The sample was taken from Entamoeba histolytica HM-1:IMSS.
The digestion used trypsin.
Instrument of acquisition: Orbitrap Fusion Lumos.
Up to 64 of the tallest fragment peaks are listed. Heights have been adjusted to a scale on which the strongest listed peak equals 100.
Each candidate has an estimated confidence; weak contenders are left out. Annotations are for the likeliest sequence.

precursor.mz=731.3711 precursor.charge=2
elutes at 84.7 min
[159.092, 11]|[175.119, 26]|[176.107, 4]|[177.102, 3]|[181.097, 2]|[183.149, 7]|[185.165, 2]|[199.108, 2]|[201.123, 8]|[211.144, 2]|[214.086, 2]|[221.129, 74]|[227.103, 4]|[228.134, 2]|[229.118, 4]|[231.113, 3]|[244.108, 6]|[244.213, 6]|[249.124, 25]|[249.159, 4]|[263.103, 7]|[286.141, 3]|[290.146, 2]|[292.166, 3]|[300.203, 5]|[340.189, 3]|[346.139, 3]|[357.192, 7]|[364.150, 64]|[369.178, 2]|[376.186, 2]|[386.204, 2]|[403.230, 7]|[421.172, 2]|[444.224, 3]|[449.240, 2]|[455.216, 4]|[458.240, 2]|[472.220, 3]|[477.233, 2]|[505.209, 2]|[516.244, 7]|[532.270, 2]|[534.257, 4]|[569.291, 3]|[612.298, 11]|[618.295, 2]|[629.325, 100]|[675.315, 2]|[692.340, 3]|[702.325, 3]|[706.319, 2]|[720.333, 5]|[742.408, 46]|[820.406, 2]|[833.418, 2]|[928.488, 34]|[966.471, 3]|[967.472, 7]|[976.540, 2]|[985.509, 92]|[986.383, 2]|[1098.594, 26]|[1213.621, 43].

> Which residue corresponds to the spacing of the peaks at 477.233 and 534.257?
Difference 57.024, in line with glycine (G) (residue mass 57.021).

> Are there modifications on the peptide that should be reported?
No reportable modification.

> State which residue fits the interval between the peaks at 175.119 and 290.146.
Observed 115.027, residue mass 115.027, matched to aspartate (D).

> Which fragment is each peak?
imm. W 159.092
y1 175.119
internal-IP-28 183.149
internal-PE-28 199.108
internal-DL-28 201.123
internal-IP 211.144
a2 221.129
internal-PE 227.103
internal-DL 229.118
b2-18 231.113
internal-GW 244.108
b2 249.124
internal-FD 263.103
internal-DLG 286.141
y2 290.146
internal-IPE 340.189
b3-18 346.139
internal-LGW 357.192
b3 364.150
internal-FDL 376.186
y3-17 386.204
y3 403.230
a4 449.240
internal-PELD 455.216
internal-DLGW 472.220
b4 477.233
b5-18 516.244
y4 532.270
b5 534.257
y5-17 612.298
y5 629.325
a6 692.340
b6-18 702.325
b6 720.333
y6 742.408
b7 833.418
y7 928.488
y8 985.509
y9 1098.594
y10 1213.621

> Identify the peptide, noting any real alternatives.
#1 TFDLGWIPELDR - 0.99

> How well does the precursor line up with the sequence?
Theoretical m/z 731.3723; mass error -1.6 ppm.

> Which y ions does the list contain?
y1, y2, y3, y4, y5, y6, y7, y8, y9 and y10.

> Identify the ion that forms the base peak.
m/z 629.325 is labelled y5, which refers to the last 5 residues (PELDR), charge 1+.

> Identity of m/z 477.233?
The peak at m/z 477.233 is assigned to b4, which represents the first 4 residues (TFDL), charge 1+.